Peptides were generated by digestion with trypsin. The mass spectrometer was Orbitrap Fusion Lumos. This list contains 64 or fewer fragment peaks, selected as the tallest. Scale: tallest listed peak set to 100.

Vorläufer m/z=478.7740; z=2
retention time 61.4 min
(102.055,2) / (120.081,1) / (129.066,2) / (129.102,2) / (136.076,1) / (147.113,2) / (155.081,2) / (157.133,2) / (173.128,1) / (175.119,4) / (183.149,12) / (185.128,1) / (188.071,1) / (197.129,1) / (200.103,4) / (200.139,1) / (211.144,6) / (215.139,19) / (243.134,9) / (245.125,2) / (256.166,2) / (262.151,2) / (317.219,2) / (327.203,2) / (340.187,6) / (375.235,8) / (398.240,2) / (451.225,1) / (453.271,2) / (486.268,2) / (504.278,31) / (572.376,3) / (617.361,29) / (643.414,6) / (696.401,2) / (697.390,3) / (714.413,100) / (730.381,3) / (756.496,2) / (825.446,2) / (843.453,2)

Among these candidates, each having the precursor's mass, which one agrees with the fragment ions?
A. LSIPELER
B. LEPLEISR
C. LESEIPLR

Choose B, LEPLEISR.

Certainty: near certain
Peak assignments: 102.055 [immonium E]; 175.119 [y1]; 183.149 [int PL-CO]; 211.144 [int PL]; 215.139 [a2]; 243.134 [b2]; 245.125 [y2-NH3]; 262.151 [y2]; 340.187 [b3]; 375.235 [y3]; 453.271 [b4]; 486.268 [y4-H2O]; 504.278 [y4]; 617.361 [y5]; 696.401 [y6-H2O]; 697.390 [y6-NH3]; 714.413 [y6]; 825.446 [y7-H2O]; 843.453 [y7]
Probably mixed in: GAALAAAIAVK, 2+, precursor 478.30. Ions: 129.066 [b2]; 147.113 [y1]; 200.103 [b3]; 317.219 [y3]; 572.376 [y6]; 643.414 [y7]; 756.496 [y8]